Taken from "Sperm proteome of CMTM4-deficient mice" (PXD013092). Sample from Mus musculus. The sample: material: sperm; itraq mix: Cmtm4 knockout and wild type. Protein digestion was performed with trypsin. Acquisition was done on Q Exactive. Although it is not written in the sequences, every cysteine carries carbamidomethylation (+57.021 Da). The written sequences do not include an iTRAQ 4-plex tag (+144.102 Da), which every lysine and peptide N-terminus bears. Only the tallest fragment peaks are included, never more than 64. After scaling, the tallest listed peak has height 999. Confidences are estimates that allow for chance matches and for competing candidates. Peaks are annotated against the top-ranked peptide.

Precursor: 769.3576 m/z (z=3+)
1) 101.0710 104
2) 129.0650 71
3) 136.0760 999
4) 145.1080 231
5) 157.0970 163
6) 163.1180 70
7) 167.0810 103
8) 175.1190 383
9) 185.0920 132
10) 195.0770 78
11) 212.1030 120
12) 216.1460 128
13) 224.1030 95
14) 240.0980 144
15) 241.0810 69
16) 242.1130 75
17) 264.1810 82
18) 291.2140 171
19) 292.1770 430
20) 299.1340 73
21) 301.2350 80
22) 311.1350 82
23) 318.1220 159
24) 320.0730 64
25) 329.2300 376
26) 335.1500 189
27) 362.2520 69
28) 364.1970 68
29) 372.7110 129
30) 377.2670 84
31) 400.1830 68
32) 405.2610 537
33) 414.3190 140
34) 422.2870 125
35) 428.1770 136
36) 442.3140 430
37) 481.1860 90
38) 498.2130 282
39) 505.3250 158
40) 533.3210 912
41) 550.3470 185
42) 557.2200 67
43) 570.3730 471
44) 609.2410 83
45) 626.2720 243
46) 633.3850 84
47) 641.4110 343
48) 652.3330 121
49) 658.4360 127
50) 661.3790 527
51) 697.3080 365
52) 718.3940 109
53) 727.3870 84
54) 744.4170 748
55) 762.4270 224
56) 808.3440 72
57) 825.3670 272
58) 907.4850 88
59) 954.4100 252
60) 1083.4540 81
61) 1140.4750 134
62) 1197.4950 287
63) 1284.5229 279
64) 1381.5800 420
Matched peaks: 101.0710 = immonium Q; 136.0760 = immonium Y; 145.1080 = cleaved tag; 157.0970 = PS-CO internal; 167.0810 = PS-H2O internal; 175.1190 = y1; 185.0920 = PS internal; 224.1030 = PSG-H2O internal; 242.1130 = PSG internal; 264.1810 = a1; 292.1770 = b1; 299.1340 = PSGG internal; 318.1220 = y2-NH3; 335.1500 = y2; 377.2670 = a2; 405.2610 = b2; 428.1770 = PSGGE internal; 481.1860 = y3-NH3; 498.2130 = y3; 505.3250 = a3; 533.3210 = b3; 557.2200 = PSGGEE internal; 609.2410 = y4-NH3; 626.2720 = y4; 633.3850 = a4; 661.3790 = b4; 697.3080 = y5; 744.4170 = b5-H2O; 762.4270 = b5; 808.3440 = y6-NH3; 825.3670 = y6; 907.4850 = b6-H2O; 954.4100 = y7; 1083.4540 = y8; 1140.4750 = y9; 1197.4950 = y10; 1284.5229 = y11; 1381.5800 = y12
Leading candidate: FIQQTYPSGGEEQAQYCR
Conf.: very strong, 99%
Chemical formula: C97[13C]3H148N27[15N]O33S | Monoisotopic mass: 2305.0555 Da | Residues the ladder does not order: none